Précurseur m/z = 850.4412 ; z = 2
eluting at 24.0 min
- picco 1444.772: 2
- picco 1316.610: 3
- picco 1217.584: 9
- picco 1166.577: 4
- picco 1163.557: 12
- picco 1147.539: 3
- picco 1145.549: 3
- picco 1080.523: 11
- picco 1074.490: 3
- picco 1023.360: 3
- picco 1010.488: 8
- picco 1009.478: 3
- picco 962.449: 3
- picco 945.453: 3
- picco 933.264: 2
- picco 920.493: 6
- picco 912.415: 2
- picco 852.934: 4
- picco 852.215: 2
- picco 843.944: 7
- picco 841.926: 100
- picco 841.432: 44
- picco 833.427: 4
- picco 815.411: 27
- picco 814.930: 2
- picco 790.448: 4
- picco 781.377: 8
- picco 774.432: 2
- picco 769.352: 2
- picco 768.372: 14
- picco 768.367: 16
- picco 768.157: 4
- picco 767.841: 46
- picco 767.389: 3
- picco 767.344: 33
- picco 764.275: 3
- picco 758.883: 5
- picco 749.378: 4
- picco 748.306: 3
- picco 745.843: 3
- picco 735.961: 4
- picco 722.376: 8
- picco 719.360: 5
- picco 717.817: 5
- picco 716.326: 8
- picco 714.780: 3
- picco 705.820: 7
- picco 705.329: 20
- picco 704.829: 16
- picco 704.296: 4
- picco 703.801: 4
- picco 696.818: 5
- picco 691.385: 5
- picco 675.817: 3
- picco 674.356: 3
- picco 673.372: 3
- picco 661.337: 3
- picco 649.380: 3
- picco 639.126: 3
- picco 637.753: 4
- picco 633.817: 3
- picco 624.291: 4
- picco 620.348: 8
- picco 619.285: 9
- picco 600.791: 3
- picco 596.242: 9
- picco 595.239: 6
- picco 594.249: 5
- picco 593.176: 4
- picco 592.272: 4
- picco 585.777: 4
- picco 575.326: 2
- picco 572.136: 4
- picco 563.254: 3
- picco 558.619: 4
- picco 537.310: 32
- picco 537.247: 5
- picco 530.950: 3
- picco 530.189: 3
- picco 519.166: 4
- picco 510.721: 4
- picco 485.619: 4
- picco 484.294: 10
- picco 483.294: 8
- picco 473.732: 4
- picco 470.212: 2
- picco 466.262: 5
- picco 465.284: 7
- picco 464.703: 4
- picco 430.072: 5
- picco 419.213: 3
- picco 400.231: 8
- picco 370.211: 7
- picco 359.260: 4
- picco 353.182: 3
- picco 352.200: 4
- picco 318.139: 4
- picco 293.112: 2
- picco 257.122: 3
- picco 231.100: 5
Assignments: {"257.122": "b2", "352.200": "b3-H2O", "353.182": "b3-NH3", "370.211": "b3", "465.284": "b4-H2O", "466.262": "b4-NH3", "483.294": "b4", "537.310": "y5", "600.791": "y11-NH3++", "620.348": "b5", "673.372": "b6-H2O", "674.356": "b6-NH3", "691.385": "b6", "722.376": "y13++", "781.377": "y7", "790.448": "b7", "841.432": "precursor-H2O++", "841.926": "precursor-NH3++", "1009.478": "y9", "1080.523": "y10", "1145.549": "b10-H2O", "1163.557": "b10", "1217.584": "y11"}
Best match: QQIIHAVEEDPAPPR
Confidence: 0.99
Calculated monoisotopic mass: 1698.8689 Da | Precursor error: -0.6 ppm | Share of listed intensity explained: 39% | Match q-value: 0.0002 | Precursor neutral mass: 1698.868 Da | Order taken from the database: E9-D10, P11-R15

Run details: Organism(s): Mycobacterium phage Bxb1. Proteins were subjected to digestion with trypsin. Which instrument? timsTOF Pro 2.